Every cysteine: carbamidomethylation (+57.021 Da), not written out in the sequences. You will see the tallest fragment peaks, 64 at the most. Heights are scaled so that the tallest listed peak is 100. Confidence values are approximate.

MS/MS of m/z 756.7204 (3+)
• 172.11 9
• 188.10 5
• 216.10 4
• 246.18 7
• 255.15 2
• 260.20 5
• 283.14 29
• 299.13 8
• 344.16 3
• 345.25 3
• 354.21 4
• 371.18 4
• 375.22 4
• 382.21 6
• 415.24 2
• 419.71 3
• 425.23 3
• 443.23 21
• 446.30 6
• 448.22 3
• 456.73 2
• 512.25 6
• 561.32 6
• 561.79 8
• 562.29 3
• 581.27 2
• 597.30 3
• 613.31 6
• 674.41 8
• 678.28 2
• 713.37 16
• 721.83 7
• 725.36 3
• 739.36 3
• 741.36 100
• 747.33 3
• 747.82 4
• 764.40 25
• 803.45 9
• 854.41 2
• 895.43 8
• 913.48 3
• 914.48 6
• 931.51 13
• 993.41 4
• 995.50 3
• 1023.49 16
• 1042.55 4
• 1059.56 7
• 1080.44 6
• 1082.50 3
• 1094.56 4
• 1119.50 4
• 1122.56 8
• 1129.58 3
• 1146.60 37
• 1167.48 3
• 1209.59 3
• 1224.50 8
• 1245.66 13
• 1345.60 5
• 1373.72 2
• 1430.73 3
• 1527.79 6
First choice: RGAGTP[+15.9949]GQPGQVSQQELDTVVK - moderate, 75%; alternatively something unlisted - very weak, 25%
Precursor neutral mass: 2267.139 Da
Assignments:
• 172.11 9 none
• 188.10 5 internal SQ-CO
• 216.10 4 internal SQ
• 246.18 7 y2
• 255.15 2 none
• 260.20 5 none
• 283.14 29 internal GQP
• 299.13 8 internal P[+15.9949]GQ
• 344.16 3 internal SQQ
• 345.25 3 y3
• 354.21 4 none
• 371.18 4 b8^2+
• 375.22 4 none
• 382.21 6 internal PGQV
• 415.24 2 a5
• 419.71 3 b9^2+
• 425.23 3 b5-H2O
• 443.23 21 b5
• 446.30 6 y4
• 448.22 3 b10^2+
• 456.73 2 none
• 512.25 6 b11^2+
• 561.32 6 y5
• 561.79 8 b12^2+
• 562.29 3 none
• 581.27 2 internal P[+15.9949]GQPGQ
• 597.30 3 internal PGQVSQ
• 613.31 6 b7
• 674.41 8 y6
• 678.28 2 none
• 713.37 16 a8
• 721.83 7 none
• 725.36 3 none
• 739.36 3 none
• 741.36 100 b8
• 747.33 3 none
• 747.82 4 none
• 764.40 25 y14^2+
• 803.45 9 y7
• 854.41 2 none
• 895.43 8 b10
• 913.48 3 none
• 914.48 6 y8-NH3
• 931.51 13 y8
• 993.41 4 none
• 995.50 3 a11
• 1023.49 16 b11
• 1042.55 4 y9-NH3
• 1059.56 7 y9
• 1080.44 6 none
• 1082.50 3 none
• 1094.56 4 none
• 1119.50 4 none
• 1122.56 8 b12
• 1129.58 3 y10-NH3
• 1146.60 37 y10
• 1167.48 3 none
• 1209.59 3 b13
• 1224.50 8 none
• 1245.66 13 y11
• 1345.60 5 none
• 1373.72 2 y12
• 1430.73 3 y13
• 1527.79 6 y14

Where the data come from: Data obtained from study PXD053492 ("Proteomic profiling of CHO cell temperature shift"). Sample organism: Cricetulus griseus. Experimental condition: strain: CHO-K1 (monoclonal antibody producing); material: cells; medium: SFM-II; treatment: temperature shift to 31 °C. Proteins were digested with trypsin. Spectra were acquired by HCD fragmentation; the instrument was Orbitrap Eclipse.